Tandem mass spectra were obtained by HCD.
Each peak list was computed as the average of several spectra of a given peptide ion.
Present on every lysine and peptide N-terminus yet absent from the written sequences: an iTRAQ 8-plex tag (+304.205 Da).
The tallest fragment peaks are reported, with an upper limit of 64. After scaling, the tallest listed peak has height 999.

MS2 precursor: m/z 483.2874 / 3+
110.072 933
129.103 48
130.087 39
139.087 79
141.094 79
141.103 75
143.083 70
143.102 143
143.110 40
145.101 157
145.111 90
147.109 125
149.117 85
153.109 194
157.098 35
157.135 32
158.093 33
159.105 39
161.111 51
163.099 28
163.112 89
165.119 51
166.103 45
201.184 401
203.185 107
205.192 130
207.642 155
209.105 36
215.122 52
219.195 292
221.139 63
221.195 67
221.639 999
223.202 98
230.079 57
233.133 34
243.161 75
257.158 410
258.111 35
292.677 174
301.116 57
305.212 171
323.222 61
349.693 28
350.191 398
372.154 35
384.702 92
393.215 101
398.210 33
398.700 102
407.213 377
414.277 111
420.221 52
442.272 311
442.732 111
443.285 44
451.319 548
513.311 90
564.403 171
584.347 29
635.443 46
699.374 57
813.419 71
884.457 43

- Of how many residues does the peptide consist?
  The peptide has 8 residues.

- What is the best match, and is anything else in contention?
  HAADNALK
Match confidence: confident, 99%

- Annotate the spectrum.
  {"y1": 451.319, "y2": 564.403, "y3": 635.443, "b1": 442.272, "b1++": 221.639, "b2": 513.311, "b2++": 257.158, "b3": 584.347, "b3++": 292.677, "b4": 699.374, "b4++": 350.191, "b5": 813.419, "b5++": 407.213, "b6": 884.457, "b6++": 442.732, "b5-H2O++": 398.210, "b5-NH3++": 398.700, "a1": 414.277, "int(AA)": 143.083, "int(DN)": 230.079, "int(AAD)": 258.111, "int(ADN)": 301.116, "int(AADN)": 372.154, "Imm-H": 110.072, "cleaved tag": 305.212}

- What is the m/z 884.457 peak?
  At m/z 884.457: b6, corresponding to the first 6 residues (HAADNA), charge 1+.

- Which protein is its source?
  D-alanine--D-alanine ligase A (ddlA, P0A6J8), residues 354 to 361.

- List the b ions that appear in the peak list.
  b1, b2, b3, b4, b5 and b6.